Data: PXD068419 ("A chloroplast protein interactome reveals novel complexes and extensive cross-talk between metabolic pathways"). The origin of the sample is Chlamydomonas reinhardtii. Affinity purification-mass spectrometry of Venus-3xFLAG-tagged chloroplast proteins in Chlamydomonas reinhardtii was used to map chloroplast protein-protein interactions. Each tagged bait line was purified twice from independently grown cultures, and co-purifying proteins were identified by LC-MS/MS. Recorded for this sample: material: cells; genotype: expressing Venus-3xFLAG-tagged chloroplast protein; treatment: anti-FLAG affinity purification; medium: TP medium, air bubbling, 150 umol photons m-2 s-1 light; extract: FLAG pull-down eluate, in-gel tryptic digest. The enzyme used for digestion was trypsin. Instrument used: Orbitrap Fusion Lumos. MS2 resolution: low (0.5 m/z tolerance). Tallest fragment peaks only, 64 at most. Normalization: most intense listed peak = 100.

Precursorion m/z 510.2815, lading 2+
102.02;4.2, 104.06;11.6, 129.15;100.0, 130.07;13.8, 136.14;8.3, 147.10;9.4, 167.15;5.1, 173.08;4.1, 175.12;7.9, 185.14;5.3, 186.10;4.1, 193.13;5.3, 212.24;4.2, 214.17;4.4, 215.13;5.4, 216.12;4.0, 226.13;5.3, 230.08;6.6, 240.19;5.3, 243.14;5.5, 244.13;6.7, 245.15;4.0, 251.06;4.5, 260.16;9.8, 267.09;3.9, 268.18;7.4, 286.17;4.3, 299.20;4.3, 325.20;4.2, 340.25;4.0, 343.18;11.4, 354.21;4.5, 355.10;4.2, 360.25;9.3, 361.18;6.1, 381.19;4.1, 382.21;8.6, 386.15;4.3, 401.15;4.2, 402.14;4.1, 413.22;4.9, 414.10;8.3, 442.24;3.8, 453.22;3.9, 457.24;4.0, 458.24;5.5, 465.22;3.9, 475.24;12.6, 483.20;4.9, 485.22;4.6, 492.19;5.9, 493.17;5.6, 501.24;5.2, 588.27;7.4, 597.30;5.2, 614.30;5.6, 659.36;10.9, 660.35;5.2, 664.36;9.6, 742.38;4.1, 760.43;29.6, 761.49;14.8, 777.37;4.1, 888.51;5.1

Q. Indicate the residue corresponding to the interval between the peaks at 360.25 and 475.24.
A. The two peaks differ by 114.99; this matches aspartate (D), residue mass 115.03.

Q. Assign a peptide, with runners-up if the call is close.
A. MKTAIDNVK
Conf.: 99%

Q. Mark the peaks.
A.
147.10 → y1
360.25 → y3
475.24 → y4
588.27 → y5
659.36 → y6
760.43 → y7
888.51 → y8
260.16 → b2
660.35 → b6
129.15 → y1-H2O
457.24 → y4-H2O
458.24 → y4-NH3
742.38 → y7-H2O
243.14 → b2-NH3
414.10 → b4-H2O
343.18 → b3-H2O or y3-NH3
761.49 → y7 M+1